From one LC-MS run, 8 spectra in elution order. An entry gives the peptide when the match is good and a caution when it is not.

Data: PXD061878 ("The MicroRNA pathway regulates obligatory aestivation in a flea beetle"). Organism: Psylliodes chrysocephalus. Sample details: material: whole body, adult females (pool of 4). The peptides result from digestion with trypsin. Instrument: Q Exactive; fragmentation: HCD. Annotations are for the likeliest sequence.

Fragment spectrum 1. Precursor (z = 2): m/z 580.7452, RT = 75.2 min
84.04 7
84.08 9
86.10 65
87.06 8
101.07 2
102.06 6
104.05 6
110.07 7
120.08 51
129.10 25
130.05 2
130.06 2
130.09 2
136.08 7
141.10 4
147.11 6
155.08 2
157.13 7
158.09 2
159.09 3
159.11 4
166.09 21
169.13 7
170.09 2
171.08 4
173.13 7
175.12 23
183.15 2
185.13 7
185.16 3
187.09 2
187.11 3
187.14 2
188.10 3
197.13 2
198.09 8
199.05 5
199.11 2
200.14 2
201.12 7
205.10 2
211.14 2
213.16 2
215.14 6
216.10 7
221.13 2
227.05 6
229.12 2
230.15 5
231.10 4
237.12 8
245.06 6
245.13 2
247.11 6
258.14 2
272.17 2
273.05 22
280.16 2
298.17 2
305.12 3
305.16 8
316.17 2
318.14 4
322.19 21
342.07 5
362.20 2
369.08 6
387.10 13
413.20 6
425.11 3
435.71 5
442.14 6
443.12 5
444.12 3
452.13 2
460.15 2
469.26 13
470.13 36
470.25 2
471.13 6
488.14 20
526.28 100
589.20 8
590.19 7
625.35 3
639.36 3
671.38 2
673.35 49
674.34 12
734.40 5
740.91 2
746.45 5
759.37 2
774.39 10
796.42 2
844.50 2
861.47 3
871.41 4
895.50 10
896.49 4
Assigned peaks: y1 175.12; y2 322.19; y3 469.26; y4 526.28; y5 673.35; y6 774.39; y7 871.41; b3 387.10; b4 488.14; y1-NH3 158.09; y2-NH3 305.16; b3-H2O 369.08; b4-H2O 470.13; a4 460.15; internal-FG 205.10; imm(E-H2O) 84.04; imm(E) 102.06; imm(F) 120.08
Candidate sequences:
  C[Carbamidomethyl]EN[Ammonia-loss]TFGFFR, probability 45%

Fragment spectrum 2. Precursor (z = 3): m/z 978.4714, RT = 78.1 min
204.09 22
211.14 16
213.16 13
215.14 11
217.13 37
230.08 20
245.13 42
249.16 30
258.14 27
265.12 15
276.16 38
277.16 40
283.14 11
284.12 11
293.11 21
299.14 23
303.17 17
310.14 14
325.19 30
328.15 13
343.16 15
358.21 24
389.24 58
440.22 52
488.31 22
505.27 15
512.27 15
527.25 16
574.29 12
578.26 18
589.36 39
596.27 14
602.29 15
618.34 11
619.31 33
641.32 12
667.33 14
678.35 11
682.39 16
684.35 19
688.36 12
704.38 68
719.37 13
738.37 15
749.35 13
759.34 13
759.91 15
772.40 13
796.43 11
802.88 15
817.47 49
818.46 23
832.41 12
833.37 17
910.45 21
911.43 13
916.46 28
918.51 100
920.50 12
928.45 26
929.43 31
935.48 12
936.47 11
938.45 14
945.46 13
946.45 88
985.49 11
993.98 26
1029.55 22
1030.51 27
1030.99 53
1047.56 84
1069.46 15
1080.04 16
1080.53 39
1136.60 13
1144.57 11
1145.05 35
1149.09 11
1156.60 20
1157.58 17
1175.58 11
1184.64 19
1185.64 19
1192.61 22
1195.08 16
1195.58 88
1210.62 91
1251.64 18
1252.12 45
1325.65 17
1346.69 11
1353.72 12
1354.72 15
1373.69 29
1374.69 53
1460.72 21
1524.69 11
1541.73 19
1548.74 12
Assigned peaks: y2 276.16; y3 389.24; y4 488.31; y5 589.36; y6 704.38; y7 817.47; y8 918.51; y9 1047.56; y10 1210.62; y11 1373.69; y12 1460.72; y16 2+ 945.46; y17 2+ 993.98; b2 277.16; b4 505.27; b5 619.31; b8 946.45; b10 1156.60; y2-H2O 258.14; y9-H2O 1029.55; y10-H2O 1192.61; b5-NH3 602.29; b8-H2O 928.45; b8-NH3 929.43; b14-H2O 1541.73; a2 249.16; internal-PI 211.14; internal-VI 213.16; internal-TL 215.14; internal-DN 230.08; internal-YE-CO 265.12; internal-YE 293.11; internal-PTE-H2O 310.14; internal-PIN 325.19; internal-PTE 328.15; internal-LDN 343.16; internal-LDNP 440.22; internal-PINDS 527.25; y11 iso1 1374.69
Candidate sequences:
  YLLDNPTEPINDSSYYETLDTVIEK as its M+1 isotope, probability 99%

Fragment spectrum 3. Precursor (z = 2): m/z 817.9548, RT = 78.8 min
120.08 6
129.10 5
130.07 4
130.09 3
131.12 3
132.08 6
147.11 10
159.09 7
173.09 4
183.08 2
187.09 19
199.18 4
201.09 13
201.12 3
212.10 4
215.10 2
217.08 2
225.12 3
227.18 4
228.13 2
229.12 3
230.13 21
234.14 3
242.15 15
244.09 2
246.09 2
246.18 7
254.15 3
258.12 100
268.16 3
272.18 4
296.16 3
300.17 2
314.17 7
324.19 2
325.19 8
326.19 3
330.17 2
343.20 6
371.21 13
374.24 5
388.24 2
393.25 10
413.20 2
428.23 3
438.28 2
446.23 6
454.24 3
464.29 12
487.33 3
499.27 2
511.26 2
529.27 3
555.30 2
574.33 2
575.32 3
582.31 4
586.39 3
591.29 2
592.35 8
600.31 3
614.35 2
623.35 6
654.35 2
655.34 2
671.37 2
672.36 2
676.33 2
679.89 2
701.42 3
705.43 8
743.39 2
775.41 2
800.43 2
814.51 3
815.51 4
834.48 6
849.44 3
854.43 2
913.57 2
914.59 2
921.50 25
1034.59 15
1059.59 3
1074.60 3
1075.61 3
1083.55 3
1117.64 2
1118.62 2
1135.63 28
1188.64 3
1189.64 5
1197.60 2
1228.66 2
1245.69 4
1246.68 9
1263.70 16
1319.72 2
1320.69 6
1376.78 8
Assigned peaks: y1 147.11; y2 246.18; y3 393.25; y4 464.29; y5 592.35; y6 705.43; y7 834.48; y8 921.50; y9 1034.59; y10 1135.63; y11 1263.70; y12 1376.78; b2 258.12; b3 371.21; b4 499.27; b5 600.31; b7 800.43; y1-H2O 129.10; y1-NH3 130.09; y5-NH3 575.32; y11-H2O 1245.69; y11-NH3 1246.68; y11-H2O 2+ 623.35; y12-H2O 2+ 679.89; b5-H2O 582.31; a2 230.13; internal-LS 201.12; internal-SE 217.08; internal-IQ 242.15; internal-WI-CO 272.18; internal-WI 300.17; internal-IQT-H2O 325.19; internal-LSE 330.17; internal-IQT 343.20; internal-WIQ 428.23; imm(F) 120.08; imm(W) 159.09
Candidate sequences:
  AWIQTLSELQAFVK as its M+1 isotope, probability 99%

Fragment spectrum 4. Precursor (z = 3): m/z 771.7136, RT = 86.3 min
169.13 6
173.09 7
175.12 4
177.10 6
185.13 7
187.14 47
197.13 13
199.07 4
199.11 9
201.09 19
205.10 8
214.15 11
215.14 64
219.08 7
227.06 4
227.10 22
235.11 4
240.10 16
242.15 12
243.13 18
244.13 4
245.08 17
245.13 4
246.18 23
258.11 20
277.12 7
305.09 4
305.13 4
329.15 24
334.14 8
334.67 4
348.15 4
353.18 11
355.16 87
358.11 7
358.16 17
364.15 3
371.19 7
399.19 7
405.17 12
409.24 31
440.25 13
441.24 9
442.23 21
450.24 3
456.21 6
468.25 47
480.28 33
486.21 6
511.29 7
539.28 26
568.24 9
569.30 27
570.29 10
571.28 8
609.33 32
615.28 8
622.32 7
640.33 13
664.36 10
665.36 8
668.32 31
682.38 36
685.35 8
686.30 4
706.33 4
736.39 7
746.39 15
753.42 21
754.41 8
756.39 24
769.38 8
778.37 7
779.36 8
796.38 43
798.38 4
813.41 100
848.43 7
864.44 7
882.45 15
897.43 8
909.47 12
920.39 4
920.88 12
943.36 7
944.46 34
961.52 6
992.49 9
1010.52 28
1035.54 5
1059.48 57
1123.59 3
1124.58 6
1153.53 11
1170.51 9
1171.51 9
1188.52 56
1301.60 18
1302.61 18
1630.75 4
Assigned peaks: y2 246.18; y3 409.24; y4 480.28; y5 609.33; y6 756.39; y7 813.41; y8 944.46; y9 1059.48; y10 1188.52; y11 1301.60; b2 215.14; b4 441.24; b5 569.30; b6 682.38; b7 753.42; b8 882.45; b9 1010.52; b10 1123.59; y7-NH3 796.38; y10-H2O 1170.51; y10-NH3 1171.51; y12-H2O 2+ 706.33; b2-H2O 197.13; b6-H2O 664.36; b6-NH3 665.36; b7-NH3 736.39; b8-H2O 864.44; b9-H2O 992.49; a2 187.14; internal-AE-CO 173.09; internal-GF-CO 177.10; internal-IA 185.13; internal-TP 199.11; internal-AE 201.09; internal-GF 205.10; internal-QI-CO 214.15; internal-ED-H2O 227.06; internal-PE 227.10; internal-AY 235.11; internal-EQ-H2O 240.10; internal-QI 242.15; internal-IE 243.13; internal-ED 245.08; internal-EQ 258.11; internal-FE 277.12; internal-AEQ 329.15; internal-GFE 334.14; internal-FEA 348.15; internal-EQI-H2O 353.18; internal-PEQ 355.16; internal-IED 358.16; internal-EAY 364.15; internal-EQI 371.19; internal-GFEA 405.17; internal-EQIA 442.23; internal-TPEQ 456.21; internal-PEQI 468.25; internal-PEQIA 539.28; internal-PEQIAE 668.32; y11 iso1 1302.61
Candidate sequences:
  ITPEQIAEQIEDMGFEAYVK as its M+2 isotope, probability 99%

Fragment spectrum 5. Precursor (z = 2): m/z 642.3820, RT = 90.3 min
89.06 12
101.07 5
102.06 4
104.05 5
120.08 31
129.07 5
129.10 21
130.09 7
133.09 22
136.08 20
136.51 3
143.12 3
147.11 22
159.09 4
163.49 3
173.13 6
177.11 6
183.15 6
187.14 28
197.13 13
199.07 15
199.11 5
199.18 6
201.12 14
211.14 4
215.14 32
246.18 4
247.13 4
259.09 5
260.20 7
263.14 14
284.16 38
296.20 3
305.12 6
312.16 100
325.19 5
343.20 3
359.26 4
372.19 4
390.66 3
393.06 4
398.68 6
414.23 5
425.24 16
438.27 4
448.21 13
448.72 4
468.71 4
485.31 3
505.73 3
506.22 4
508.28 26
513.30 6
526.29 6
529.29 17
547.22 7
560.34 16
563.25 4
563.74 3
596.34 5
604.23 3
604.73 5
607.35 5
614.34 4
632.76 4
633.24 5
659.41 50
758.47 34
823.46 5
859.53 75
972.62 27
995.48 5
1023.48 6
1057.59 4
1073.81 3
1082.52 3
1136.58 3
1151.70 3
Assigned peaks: y1 147.11; y2 246.18; y3 359.26; y5 560.34; y6 659.41; y7 758.47; y8 859.53; y9 972.62; b2 199.07; b3 312.16; b4 425.24; b5 526.29; y1-H2O 129.10; y1-NH3 130.09; b5-H2O 508.28; b6-H2O 607.35; a3 284.16; internal-TV-CO 173.13; internal-IT-CO 187.14; internal-IT-H2O 197.13; internal-TV 201.12; internal-IT 215.14; internal-TVVN 414.23
Candidate sequences:
  TN[Ammonia-loss]IITVVNSLVK, probability 75%

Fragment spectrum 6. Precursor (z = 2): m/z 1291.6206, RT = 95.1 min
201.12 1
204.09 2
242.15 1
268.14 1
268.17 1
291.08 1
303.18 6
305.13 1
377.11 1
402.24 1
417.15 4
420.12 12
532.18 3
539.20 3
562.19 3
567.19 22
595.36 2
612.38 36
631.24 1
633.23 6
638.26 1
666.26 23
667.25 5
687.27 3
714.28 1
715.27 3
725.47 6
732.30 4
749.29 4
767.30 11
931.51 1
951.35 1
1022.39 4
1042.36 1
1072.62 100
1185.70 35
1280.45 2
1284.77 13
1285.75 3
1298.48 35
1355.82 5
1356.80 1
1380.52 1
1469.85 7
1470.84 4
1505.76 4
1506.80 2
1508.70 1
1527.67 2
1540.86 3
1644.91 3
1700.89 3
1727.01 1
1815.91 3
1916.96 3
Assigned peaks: y2 303.18; y3 402.24; y5 612.38; y6 725.47; y9 1072.62; y10 1185.70; y11 1284.77; y12 1355.82; y13 1469.85; y14 1540.86; y15 1700.89; y16 1815.91; y17 1916.96; b2 291.08; b3 420.12; b4 567.19; b5 666.26; b6 767.30; b8 1042.36; b11 1298.48; y5-NH3 595.36; b6-H2O 749.29; b11-H2O 1280.45; b12-NH3 1380.52; a4 539.20; internal-VT 201.12; internal-TDC[Carbamidomethyl] 377.11; internal-C[Carbamidomethyl]ANA 417.15
Candidate sequences:
  C[Pyro-carbamidomethyl]FEFVTDC[Carbamidomethyl]ANAVIPSYIPLVQR, probability 75%

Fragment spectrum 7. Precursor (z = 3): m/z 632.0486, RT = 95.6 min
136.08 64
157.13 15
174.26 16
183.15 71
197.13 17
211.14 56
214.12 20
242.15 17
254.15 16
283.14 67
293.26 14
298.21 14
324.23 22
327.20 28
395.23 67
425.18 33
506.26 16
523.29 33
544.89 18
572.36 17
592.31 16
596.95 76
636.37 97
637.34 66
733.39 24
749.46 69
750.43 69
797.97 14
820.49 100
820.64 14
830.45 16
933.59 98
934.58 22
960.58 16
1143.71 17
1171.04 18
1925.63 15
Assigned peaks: y3 395.23; y4 523.29; y5 636.37; y6 749.46; y7 820.49; y8 933.59; y10 1143.71; y10 2+ 572.36; b3 425.18; b5 637.34; b6 750.43; y4-NH3 506.26; b6-NH3 733.39; b7-NH3 830.45; a2 283.14; internal-LP-CO 183.15; internal-LP 211.14; internal-NV 214.12; internal-LQ 242.15; internal-ILA 298.21; internal-LLP 324.23; internal-NVL 327.20; imm(Y) 136.08
Candidate sequences:
  YFNVLLPILALLQFTK as its M+1 isotope, probability 99%

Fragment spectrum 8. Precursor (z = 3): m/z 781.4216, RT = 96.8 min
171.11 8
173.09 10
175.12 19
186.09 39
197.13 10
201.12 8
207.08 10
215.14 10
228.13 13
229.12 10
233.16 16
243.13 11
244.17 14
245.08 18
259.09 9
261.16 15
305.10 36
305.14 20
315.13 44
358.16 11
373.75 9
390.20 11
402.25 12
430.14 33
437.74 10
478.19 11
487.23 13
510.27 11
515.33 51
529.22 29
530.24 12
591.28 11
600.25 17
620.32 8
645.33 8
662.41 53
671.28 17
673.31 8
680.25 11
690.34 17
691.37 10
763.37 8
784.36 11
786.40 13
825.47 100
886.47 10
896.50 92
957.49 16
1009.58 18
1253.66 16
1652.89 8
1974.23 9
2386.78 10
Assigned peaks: y1 175.12; y3 402.25; y4 515.33; y5 662.41; y6 825.47; y7 896.50; y8 1009.58; y10 1253.66; b2 186.09; b3 315.13; b4 478.19; b5 591.28; b6 690.34; b6-NH3 673.31; b7-NH3 786.40; b8-H2O 886.47; b9-H2O 957.49; internal-TA 173.09; internal-LT-H2O 197.13; internal-LD-CO 201.12; internal-LT 215.14; internal-LN 228.13; internal-LD 229.12; internal-FL-CO 233.16; internal-EI 243.13; internal-DE 245.08; internal-FL 261.16; internal-LDE 358.16
Candidate sequences:
  NAEYLVLTALDEIAYFLNLR as its M+1 isotope, probability 99%